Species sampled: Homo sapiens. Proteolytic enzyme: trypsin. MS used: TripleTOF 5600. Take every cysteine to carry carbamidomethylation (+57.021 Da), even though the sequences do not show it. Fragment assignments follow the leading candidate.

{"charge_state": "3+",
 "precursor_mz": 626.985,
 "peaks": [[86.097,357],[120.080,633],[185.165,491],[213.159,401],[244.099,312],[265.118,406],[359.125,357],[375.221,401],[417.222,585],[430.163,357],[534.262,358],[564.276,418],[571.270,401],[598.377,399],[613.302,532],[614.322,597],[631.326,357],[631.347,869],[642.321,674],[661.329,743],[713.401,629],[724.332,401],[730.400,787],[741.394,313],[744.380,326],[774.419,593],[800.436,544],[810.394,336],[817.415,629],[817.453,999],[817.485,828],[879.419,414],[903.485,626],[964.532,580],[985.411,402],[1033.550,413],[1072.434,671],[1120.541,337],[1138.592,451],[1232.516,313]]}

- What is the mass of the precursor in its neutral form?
  First m/z − 1.00728, then × 3: 1877.933 Da.

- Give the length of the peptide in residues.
  The peptide has 17 residues.

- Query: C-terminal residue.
  Lysine, i.e. K.

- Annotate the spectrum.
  {"86.10": "imm(L/I)", "120.08": "imm(F)", "185.17": "a2+", "213.16": "b2+", "375.22": "y3+", "571.27": "b5+", "614.32": "y5-NH3+", "631.35": "y5+", "642.32": "b6+", "730.40": "y6+", "810.39": "b8-H2O+", "817.45": "y7+", "1033.55": "y9-H2O+", "1138.59": "y10+"}

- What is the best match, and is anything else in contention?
  * VLDQDAVSSFSVQQVEK: very high, 99%

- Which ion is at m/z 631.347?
  Identity of m/z 631.347: y5+ - the last 5 residues (QQVEK), charge 1+.